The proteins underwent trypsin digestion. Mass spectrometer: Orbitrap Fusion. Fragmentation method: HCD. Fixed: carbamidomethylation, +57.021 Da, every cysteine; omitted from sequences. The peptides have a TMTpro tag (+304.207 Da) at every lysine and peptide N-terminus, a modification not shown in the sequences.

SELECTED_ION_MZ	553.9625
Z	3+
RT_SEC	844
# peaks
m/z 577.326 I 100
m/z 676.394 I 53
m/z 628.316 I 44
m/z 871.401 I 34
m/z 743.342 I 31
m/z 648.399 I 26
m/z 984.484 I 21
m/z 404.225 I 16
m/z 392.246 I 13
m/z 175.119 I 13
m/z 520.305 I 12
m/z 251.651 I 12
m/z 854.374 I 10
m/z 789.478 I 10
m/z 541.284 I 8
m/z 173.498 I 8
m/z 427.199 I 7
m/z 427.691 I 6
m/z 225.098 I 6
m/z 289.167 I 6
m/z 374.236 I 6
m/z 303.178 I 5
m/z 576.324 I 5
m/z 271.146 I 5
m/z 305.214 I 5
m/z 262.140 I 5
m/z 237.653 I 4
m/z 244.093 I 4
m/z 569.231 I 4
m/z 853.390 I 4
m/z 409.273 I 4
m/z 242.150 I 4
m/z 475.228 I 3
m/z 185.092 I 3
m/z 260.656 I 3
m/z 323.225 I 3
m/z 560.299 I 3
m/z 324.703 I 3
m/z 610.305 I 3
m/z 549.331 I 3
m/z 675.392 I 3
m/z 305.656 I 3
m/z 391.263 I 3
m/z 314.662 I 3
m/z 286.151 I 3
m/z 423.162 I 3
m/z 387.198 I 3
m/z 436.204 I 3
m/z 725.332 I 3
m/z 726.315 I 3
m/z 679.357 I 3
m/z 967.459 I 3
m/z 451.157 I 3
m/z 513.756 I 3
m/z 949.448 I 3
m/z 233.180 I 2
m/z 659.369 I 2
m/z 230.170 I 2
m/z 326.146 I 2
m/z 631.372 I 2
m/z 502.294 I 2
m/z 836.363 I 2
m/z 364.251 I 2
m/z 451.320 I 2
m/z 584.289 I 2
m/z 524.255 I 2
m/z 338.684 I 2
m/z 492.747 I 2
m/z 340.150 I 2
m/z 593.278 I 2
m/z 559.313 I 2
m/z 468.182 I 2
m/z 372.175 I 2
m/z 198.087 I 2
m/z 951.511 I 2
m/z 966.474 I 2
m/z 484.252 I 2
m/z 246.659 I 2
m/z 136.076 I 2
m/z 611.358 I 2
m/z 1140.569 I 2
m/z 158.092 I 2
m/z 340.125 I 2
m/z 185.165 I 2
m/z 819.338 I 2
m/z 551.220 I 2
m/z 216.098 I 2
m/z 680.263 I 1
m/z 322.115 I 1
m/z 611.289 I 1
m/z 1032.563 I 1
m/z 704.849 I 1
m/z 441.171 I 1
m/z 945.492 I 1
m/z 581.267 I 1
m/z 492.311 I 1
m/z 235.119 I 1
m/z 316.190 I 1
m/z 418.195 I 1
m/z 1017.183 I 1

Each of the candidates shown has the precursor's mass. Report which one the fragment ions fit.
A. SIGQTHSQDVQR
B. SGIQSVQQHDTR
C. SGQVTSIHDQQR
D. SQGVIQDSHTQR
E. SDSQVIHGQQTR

D; SQGVIQDSHTQR. The b and y ions that match come to 4 for A, 2 for B, 8 for C, 21 for D and 3 for E.

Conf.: 99%
Peak assignments:
y1-NH3	158.092
y1	175.119
internal-QD-CO	216.098
internal-SH	225.098
internal-IQ	242.150
internal-QD	244.093
y4-H2O 2+	262.140
y4 2+	271.146
y2-NH3	286.151
y2	303.178
cleaved tag	305.214
y5-H2O 2+	305.656
y5 2+	314.662
internal-DSH-H2O	322.115
internal-SHT	326.146
internal-DSH	340.125
a1	364.251
y6 2+	372.175
y3-NH3	387.198
b1	392.246
y3	404.225
y7-H2O 2+	427.199
y7-NH3 2+	427.691
y7 2+	436.204
internal-DSHT	441.171
internal-QDSH	468.182
a2	492.311
y8 2+	492.747
b2-H2O	502.294
b2	520.305
y4-NH3	524.255
y4	541.284
a3	549.331
b3-H2O	559.313
b3-NH3	560.299
b3	577.326
y5-H2O	610.305
y5-NH3	611.289
y5	628.316
a4	648.399
b4-NH3	659.369
b4	676.394
b10 2+	679.357
y6-H2O	725.332
y6-NH3	726.315
y6	743.342
b5	789.478
y7-H2O	853.390
y7-NH3	854.374
y7	871.401
y8-H2O	966.474
y8-NH3	967.459
y8	984.484
b7	1032.563
y10	1140.569